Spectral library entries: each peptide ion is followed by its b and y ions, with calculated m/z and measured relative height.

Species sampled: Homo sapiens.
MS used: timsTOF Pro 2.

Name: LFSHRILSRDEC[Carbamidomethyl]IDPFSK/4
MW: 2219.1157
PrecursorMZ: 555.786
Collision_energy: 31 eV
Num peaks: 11
234.145 100 y2
381.213 44 y3
478.266 67 y4
706.377 36 y6
754.436 16 b6
757.880 42 b12^2
790.393 4 y13^2
866.408 54 y7
871.936 52 b14^2
920.462 26 b15^2
1110.477 40 y9

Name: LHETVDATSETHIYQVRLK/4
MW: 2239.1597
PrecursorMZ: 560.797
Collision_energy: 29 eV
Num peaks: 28
260.197 10 y2
322.216 43 y5^2
380.193 33 b3
403.748 42 y6^2
416.298 27 y3
481.241 20 b4
515.366 13 y4
528.819 30 y8^2
579.343 27 y9^2
580.309 17 b5
643.425 24 y5
643.864 15 y10^2
661.305 14 b12^2
687.380 67 y11^2
695.336 100 b6
737.904 46 y12^2
766.373 40 b7
773.423 72 y13^2
799.378 29 b14^2
806.488 20 y6
830.936 29 y14^2
867.421 28 b8
880.471 23 y15^2
919.572 19 y7
930.994 21 y16^2
1056.631 14 y8
1083.495 14 b10
1157.679 14 y9

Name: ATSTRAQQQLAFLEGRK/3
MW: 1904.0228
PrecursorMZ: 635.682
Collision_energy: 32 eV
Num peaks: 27
301.685 39 y5^2
360.235 33 y3
375.219 63 y6^2
410.737 53 y7^2
422.717 61 b8^2
467.279 40 y8^2
486.747 100 b9^2
489.278 63 y4
517.273 21 b5
543.289 80 b10^2
578.807 46 b11^2
588.310 30 b6
595.338 56 y10^2
602.362 48 y5
716.369 32 b7
749.430 73 y6
820.468 82 y7
823.460 22 y14^2
844.427 38 b8
866.976 66 y15^2
917.500 37 y16^2
933.552 58 y8
972.486 71 b9
1061.610 18 y9
1085.570 31 b10
1156.607 61 b11
1189.669 46 y10